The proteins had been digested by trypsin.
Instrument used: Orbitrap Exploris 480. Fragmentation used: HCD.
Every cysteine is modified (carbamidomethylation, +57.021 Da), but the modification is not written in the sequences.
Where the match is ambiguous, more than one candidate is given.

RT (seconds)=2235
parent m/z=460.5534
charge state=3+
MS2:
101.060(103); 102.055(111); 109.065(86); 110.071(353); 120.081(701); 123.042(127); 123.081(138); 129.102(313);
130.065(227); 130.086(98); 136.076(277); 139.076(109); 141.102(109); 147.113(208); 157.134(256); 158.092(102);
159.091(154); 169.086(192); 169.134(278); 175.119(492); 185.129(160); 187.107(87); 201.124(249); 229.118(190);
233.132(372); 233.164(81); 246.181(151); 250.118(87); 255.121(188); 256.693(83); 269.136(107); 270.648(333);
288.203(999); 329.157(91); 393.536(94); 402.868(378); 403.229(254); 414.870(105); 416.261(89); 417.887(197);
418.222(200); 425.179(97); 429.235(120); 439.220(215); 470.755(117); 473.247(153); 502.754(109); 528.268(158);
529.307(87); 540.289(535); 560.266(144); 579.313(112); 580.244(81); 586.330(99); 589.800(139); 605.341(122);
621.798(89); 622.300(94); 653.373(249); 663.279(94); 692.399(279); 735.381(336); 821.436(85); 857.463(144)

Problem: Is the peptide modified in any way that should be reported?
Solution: Yep: oxidation on M1 and oxidation on M4.

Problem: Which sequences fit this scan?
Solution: M[Oxidation]LDM[Oxidation]GFIHDIR (0.99)

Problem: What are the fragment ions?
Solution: 110.071 = imm(H), 120.081 = imm(F), 158.092 = y1-NH3, 175.119 = y1, 233.132 = a2, 270.648 = y4++, 288.203 = y2, 403.229 = y3, 429.235 = y7++, 439.220 = p-CH4SO+++, 470.755 = y8-CH4SO++, 502.754 = y8++, 528.268 = y9-CH4SO++, 540.289 = y4, 560.266 = y9++, 653.373 = y5, 663.279 = b6-CH4SO, 857.463 = y7

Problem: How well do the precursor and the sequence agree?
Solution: With a calculated m/z of 460.5531, the error comes to +0.7 ppm.

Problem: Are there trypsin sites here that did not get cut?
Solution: Missed sites: 0.

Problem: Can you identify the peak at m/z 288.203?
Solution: The signal at m/z 288.203 is annotated y2: the last 2 residues (IR), charge 1+.